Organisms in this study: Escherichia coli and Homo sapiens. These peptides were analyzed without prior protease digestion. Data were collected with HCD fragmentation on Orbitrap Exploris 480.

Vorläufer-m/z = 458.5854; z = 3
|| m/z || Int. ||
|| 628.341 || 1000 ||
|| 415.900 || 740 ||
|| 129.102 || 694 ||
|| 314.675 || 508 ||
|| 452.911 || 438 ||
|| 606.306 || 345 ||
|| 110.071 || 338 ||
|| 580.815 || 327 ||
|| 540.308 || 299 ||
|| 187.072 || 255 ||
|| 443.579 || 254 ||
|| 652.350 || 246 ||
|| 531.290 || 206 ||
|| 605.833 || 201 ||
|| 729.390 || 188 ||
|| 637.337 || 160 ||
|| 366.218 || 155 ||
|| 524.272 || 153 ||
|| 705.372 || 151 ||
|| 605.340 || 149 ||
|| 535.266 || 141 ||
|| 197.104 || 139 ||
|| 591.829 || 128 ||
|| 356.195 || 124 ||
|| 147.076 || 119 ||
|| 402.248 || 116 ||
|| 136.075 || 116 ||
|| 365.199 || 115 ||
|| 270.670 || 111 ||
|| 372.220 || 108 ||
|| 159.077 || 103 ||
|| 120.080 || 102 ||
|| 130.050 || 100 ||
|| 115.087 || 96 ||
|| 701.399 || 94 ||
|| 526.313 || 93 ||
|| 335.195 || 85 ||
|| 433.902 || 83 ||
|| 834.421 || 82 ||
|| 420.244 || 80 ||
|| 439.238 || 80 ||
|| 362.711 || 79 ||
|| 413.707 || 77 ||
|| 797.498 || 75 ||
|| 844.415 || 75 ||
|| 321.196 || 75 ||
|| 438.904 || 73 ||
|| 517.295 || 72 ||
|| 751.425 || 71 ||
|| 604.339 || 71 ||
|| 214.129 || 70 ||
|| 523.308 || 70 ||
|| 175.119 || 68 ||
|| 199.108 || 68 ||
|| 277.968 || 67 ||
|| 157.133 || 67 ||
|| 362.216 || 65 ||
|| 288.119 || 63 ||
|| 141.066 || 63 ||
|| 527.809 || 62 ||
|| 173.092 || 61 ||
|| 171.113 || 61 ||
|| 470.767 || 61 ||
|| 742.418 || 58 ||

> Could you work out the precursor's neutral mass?
1372.734 Da, the result of (m/z minus 1.00728) times 3.

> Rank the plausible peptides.
- GRIGREVATRMQ, 99%

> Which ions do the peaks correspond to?
130.050 (y1-NH3) | 147.076 (y1) | 197.104 (b2-NH3) | 214.129 (b2) | 270.670 (b5++) | 335.195 (b6++) | 366.218 (b4-H2O) | 420.244 (b8++) | 452.911 (precursor-NH3+++) | 470.767 (b9++) | 523.308 (b5-NH3) | 524.272 (y9++) | 535.266 (y4) | 540.308 (b10-NH3++) | 580.815 (y10++) | 605.340 (b11-H2O++) | 605.833 (b11-NH3++) | 606.306 (y5) | 652.350 (b6-NH3) | 705.372 (y6) | 751.425 (b7-NH3) | 834.421 (y7)

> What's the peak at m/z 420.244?
At m/z 420.244: b8++, corresponding to the first 8 residues (GRIGREVA), charge 2+.

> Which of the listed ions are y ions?
y1, y4, y5, y6, y7, y9 and y10.